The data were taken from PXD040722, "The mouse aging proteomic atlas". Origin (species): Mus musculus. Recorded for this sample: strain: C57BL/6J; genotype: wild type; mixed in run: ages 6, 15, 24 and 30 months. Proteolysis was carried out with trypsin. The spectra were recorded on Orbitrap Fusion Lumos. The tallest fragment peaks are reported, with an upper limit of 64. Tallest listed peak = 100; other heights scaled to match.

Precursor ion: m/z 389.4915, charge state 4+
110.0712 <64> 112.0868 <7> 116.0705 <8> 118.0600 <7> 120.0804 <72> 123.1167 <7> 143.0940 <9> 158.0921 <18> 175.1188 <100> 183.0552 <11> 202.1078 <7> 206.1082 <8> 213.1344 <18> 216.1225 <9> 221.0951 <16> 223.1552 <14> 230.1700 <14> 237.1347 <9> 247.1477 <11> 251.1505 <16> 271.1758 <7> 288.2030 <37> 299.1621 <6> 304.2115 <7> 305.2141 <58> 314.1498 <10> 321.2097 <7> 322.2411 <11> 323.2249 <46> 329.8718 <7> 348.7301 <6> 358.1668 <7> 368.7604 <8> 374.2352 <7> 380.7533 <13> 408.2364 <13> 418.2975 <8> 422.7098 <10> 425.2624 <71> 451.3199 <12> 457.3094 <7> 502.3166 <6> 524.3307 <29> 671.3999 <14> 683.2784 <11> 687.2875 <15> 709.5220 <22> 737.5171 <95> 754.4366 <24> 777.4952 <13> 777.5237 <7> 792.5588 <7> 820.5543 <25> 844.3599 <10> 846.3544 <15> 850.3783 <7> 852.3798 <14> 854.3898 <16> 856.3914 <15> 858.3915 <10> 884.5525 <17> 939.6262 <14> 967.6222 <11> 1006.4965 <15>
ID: [TMTpro]-K[TMTpro]M[Oxidation]FVHLR
Match confidence: 99%
Formula: C59[13C]14H121N15[15N]4O15S; Monoisotopic mass: 1553.9361 Da; Error: +0.5 ppm; Matched intensity: 62%; Protein: Complement component C9 (C9, P06683); Position in protein: 290-296; Neutral mass: 1553.937 Da; Order taken from the database: none
Assigned peaks: [(175.1188, "y1 +R"), (288.2030, "y2 +L"), (425.2624, "y3 +H"), (213.1344, "y3++"), (524.3307, "y4 +V"), (671.3999, "y5 +F"), (737.5171, "b1 +[TMTpro]-K[TMTpro]"), (884.5525, "b2 +M[Oxidation]"), (158.0921, "y1-NH3"), (271.1758, "y2-NH3"), (408.2364, "y3-NH3"), (754.4366, "y6-CH4SO"), (820.5543, "b2-CH4SO"), (967.6222, "b3-CH4SO"), (709.5220, "a1"), (223.1552, "int(HL-CO)"), (237.1347, "int(VH)"), (251.1505, "int(HL)"), (110.0712, "Imm-H"), (112.0868, "Imm-R-NH3"), (120.0804, "Imm-F"), (305.2141, "cleaved tag")]